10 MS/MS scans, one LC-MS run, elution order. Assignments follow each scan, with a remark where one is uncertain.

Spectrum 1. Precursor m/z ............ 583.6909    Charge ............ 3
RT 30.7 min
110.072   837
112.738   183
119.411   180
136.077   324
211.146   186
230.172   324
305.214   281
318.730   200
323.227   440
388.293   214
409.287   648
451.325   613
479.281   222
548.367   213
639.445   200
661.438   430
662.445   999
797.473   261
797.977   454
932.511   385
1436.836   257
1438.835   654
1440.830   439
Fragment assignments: 451.325 is y1, 409.287 is y4^2+, 479.281 is b2, 932.511 is b6, 305.214 is tag ion
Proposed sequence: [TMTpro]-SSPQLDPLRK[TMTpro] 0.60
Precursor neutral mass: 1748.051 Da

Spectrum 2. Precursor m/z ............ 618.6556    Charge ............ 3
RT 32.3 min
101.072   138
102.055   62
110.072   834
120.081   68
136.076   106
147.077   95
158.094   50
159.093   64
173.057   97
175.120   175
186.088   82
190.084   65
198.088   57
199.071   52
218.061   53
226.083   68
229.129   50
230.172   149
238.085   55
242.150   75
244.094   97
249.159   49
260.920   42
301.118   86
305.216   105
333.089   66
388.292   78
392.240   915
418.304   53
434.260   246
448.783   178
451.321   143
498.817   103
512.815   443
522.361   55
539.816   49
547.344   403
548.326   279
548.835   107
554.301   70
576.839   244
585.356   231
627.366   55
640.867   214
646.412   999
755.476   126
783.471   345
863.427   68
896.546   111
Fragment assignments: -
Proposed sequence: none found
Precursor neutral mass: 1852.945 Da

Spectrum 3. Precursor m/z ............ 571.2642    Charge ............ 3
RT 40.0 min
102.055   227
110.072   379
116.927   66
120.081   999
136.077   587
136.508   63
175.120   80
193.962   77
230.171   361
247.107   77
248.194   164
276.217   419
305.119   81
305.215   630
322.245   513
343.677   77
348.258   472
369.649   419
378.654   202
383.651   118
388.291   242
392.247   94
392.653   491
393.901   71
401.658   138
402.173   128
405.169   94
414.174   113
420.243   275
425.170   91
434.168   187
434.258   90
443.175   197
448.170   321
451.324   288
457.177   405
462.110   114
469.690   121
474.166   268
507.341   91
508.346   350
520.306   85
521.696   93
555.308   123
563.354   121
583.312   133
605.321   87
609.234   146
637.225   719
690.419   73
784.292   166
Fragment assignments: -
Proposed sequence: unidentified
Precursor neutral mass: 1710.771 Da

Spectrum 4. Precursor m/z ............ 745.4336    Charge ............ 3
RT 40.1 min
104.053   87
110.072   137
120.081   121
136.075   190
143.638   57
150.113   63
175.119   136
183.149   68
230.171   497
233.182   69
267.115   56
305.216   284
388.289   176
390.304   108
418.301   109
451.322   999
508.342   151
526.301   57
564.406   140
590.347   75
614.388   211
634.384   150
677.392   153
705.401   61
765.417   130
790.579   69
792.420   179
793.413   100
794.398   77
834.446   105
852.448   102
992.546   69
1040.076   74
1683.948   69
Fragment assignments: 451.322 is y1, 508.342 is y2, 418.301 is b1, 677.392 is b3, 792.420 is b4, 992.546 is y6-18, 390.304 is a1, 104.053 is imm. M, 305.216 is tag ion
Proposed sequence: [TMTpro]-LMQDK[TMTpro]EEMIGK[TMTpro] 0.70
Precursor neutral mass: 2233.279 Da

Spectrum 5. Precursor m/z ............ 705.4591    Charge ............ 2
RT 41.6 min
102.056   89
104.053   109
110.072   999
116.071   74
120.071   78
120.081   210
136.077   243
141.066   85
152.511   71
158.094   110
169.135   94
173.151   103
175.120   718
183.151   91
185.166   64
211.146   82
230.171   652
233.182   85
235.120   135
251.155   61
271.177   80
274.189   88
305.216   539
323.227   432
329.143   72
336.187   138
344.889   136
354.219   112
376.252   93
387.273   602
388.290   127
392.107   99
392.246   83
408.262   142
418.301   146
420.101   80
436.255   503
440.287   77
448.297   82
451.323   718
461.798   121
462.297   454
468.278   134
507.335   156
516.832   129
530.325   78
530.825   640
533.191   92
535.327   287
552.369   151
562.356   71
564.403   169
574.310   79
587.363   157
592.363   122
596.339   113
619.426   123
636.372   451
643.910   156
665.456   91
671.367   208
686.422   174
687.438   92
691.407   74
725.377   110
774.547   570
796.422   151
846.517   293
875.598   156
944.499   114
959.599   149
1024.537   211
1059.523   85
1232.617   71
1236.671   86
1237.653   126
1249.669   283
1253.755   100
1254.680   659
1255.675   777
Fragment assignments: -
Proposed sequence: none found
Precursor neutral mass: 1408.904 Da

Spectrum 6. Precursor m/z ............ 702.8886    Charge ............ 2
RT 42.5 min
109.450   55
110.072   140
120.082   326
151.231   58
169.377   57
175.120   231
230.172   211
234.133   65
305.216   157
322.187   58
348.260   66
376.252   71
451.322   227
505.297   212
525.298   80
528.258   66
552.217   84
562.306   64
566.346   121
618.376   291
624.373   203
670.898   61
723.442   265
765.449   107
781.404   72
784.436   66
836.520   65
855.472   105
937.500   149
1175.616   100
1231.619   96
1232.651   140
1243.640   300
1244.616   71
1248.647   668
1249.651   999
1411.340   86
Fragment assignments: 175.120 is y1, 322.187 is y2, 781.404 is y6, 937.500 is y8, 525.298 is b2, 624.373 is b3, 723.442 is b4, 836.520 is b5, 552.217 is y4-17, 120.082 is imm. F, 305.216 is tag ion
Proposed sequence: [TMTpro]-YGVVIC[Carbamidomethyl]SFR 0.95
Precursor neutral mass: 1403.763 Da
Residues the ladder does not order: C6-S7

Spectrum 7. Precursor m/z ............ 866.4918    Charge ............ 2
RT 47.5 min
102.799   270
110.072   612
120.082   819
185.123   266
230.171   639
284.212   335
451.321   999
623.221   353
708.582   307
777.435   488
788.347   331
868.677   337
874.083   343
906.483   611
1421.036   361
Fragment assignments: -
Proposed sequence: no peptide assigned
Precursor neutral mass: 1730.969 Da

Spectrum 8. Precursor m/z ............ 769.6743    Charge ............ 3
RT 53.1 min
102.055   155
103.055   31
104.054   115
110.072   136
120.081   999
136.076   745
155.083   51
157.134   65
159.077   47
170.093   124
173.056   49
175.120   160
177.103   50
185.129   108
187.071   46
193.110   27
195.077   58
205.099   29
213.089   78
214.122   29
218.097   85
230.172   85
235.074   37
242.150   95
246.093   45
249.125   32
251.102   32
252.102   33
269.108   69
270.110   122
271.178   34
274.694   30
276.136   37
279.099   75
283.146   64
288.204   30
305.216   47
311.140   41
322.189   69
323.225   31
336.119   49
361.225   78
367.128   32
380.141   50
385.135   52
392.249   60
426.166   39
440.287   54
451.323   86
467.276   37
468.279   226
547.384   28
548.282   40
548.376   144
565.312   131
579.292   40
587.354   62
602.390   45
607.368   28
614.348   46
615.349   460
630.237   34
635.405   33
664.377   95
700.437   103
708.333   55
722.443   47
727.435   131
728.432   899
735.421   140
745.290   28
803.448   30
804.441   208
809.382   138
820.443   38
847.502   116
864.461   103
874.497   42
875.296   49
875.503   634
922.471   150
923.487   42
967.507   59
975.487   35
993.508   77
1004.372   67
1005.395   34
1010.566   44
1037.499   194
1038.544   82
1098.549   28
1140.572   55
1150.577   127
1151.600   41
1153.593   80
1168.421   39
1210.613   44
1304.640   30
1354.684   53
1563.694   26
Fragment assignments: -
Proposed sequence: none found
Precursor neutral mass: 2306.001 Da

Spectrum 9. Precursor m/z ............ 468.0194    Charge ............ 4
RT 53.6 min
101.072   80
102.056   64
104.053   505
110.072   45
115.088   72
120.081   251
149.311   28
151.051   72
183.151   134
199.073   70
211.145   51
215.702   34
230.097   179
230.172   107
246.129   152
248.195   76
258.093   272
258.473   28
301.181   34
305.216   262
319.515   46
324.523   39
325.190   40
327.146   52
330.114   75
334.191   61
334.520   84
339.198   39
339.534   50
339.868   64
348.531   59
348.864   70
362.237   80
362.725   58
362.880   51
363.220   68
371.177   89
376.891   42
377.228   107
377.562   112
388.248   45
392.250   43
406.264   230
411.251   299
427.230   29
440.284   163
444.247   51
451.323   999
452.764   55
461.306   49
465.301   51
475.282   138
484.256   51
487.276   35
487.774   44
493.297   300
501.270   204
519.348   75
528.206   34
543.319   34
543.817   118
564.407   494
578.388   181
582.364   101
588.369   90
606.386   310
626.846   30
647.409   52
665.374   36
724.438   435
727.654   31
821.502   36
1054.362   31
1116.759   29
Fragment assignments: 451.323 is y1, 564.407 is y2, 724.438 is y3, 362.725 is y3^2+, 406.264 is b1, 519.348 is b2, 647.409 is b3, 101.072 is imm. Q, 110.072 is imm. H, 305.216 is tag ion
Proposed sequence: [TMTpro]-TLQHPTYC[Carbamidomethyl]LK[TMTpro] 0.80
Precursor neutral mass: 1868.048 Da

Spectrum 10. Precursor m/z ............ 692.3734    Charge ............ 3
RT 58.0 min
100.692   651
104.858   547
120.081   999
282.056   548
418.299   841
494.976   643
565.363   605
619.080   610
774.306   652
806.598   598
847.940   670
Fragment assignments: -
Proposed sequence: none found
Precursor neutral mass: 2074.098 Da

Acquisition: Origin (species): Mus musculus. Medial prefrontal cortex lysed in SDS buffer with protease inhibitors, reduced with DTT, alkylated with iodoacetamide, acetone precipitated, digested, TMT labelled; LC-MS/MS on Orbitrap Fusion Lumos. Sample conditions: material: medial prefrontal cortex. Digestion: trypsin. Analysis was carried out on Orbitrap Fusion Lumos.